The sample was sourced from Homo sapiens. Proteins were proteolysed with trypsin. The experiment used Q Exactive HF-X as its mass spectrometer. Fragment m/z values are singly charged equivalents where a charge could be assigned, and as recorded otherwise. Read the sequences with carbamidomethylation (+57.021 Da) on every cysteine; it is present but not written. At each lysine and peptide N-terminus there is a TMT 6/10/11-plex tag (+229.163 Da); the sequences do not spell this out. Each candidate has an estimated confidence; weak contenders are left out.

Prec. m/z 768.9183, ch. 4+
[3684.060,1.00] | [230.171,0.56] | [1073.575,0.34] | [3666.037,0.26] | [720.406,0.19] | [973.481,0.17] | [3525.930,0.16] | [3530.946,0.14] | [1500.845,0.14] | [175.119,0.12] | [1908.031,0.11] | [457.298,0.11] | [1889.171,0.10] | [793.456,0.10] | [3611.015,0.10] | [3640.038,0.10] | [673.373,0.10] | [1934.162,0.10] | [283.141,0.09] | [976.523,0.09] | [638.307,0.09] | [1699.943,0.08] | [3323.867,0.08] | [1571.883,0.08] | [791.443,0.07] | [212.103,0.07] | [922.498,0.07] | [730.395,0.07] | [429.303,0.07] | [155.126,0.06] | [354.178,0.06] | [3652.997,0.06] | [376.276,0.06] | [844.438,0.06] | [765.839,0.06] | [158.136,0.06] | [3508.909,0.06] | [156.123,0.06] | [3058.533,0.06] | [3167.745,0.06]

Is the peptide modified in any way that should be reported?
No modifications to list.

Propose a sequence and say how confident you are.
AGVTDGNEVAKAQQATPGGAAPTIFSR (0.99)

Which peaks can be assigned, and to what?
175.119 → y1
720.406 → y6
791.443 → y7
976.523 → y10
1073.575 → y11
457.298 → b3
673.373 → b5
730.395 → b6
844.438 → b7
973.481 → b8
1500.845 → b11
1571.883 → b12
1699.943 → b13
429.303 → a3
212.103 → internal-PGG
283.141 → internal-PGGA
354.178 → internal-PGGAA
230.171 → whole tag

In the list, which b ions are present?
b3, b5, b6, b7, b8, b11, b12 and b13.

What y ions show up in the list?
y1, y6, y7, y10 and y11.